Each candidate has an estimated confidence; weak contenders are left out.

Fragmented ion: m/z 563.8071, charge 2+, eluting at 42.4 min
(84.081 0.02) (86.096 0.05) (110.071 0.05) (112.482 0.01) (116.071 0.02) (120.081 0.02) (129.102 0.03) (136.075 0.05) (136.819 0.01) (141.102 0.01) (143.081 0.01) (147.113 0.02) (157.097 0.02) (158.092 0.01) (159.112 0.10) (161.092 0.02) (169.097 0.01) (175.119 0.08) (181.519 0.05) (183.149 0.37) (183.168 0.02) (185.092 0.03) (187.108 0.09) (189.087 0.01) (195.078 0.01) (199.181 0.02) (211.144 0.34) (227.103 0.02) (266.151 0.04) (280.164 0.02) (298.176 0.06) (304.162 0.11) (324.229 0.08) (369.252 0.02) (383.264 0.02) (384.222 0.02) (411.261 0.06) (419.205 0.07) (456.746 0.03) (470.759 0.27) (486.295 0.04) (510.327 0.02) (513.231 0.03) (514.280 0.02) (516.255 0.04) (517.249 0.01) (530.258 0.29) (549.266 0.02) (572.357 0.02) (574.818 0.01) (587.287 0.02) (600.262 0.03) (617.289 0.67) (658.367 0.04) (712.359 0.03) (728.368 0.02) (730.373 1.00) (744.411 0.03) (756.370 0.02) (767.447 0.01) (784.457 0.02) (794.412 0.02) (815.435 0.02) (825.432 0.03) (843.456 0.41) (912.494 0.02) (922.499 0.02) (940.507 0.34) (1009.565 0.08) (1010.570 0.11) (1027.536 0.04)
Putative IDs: {"VSPLLSPEER": 0.99}
Elemental formula: C49H83N13O17
Calculated mass: 1125.6030 Da
Matched intensity: 80%
Cleavages seen: 8 of 9
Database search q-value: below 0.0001
Order not fixed by the main ion series: P7-E8
Identified fragments:
y6: 730.373
y5: 617.289
y7: 843.456
int(PL-CO): 183.149
y8: 940.507
int(PL): 211.144
y4: 530.258
y8^2: 470.759
y2: 304.162
a2: 159.112
b2: 187.108
int(PLL): 324.229
y1: 175.119
int(SPL): 298.176
int(SPLL): 411.261
immonium L/I: 86.096
b3-H2O: 266.151
y9: 1027.536
y4-NH3: 513.231
y5-NH3: 600.262
y6-H2O: 712.359
int(SP): 185.092
int(SP-CO): 157.097
b5: 510.327
y9^2: 514.280
y8-H2O: 922.499
int(PE): 227.103
int(SPL-H2O): 280.164
y1-NH3: 158.092
b2-H2O: 169.097

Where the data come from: organism=Toxoplasma gondii ME49. Recorded for this sample: strain: ME49; extract: in-gel tryptic digest. Peptides were produced with trypsin as the protease. The instrument used was Orbitrap Eclipse.